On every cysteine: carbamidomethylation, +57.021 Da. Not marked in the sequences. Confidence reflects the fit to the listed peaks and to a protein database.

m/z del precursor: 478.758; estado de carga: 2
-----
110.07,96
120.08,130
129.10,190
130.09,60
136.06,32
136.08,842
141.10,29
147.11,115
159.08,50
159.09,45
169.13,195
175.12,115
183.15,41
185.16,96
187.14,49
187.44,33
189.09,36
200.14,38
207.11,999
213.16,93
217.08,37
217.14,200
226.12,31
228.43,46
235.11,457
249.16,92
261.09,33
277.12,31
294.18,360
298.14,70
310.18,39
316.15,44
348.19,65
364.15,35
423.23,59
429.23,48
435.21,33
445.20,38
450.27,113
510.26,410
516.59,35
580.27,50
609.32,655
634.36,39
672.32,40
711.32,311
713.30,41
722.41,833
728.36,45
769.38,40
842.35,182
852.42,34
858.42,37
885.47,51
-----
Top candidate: AYIVSEFK
Estimated confidence: 0.99
Modified residues: none
Chemical formula: C46H69N9O13
Theoretical neutral mass: 955.5015 Da
Protein match: Aminopeptidase N (Anpep, P15684)
Location: 280-287
Species: Rattus norvegicus
Measured neutral mass: 955.501 Da
Cleavage: one end was not made by the enzyme
Order not shown by the fragments: none
Ion assignments: 147.11 [y1] | 294.18 [y2] | 423.23 [y3] | 510.26 [y4] | 609.32 [y5] | 722.41 [y6] | 885.47 [y7] | 235.11 [b2] | 348.19 [b3] | 129.10 [y1-H2O] | 130.09 [y1-NH3] | 207.11 [a2] | 185.16 [int. IV-CO] | 189.09 [int. SE-CO] | 213.16 [int. IV] | 217.08 [int. SE] | 277.12 [int. EF] | 298.14 [int. VSE-H2O] | 316.15 [int. VSE] | 364.15 [int. SEF] | 429.23 [int. IVSE] | 120.08 [immonium F] | 136.08 [immonium Y]

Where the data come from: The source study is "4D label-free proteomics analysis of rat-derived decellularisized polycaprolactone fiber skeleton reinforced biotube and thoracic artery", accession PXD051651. The material is from Rattus norvegicus. Recorded for this sample: material: decellularized polycaprolactone fiber reinforced biotube. Proteolysis: trypsin. The instrument in this experiment was Orbitrap Fusion; ions were fragmented by HCD.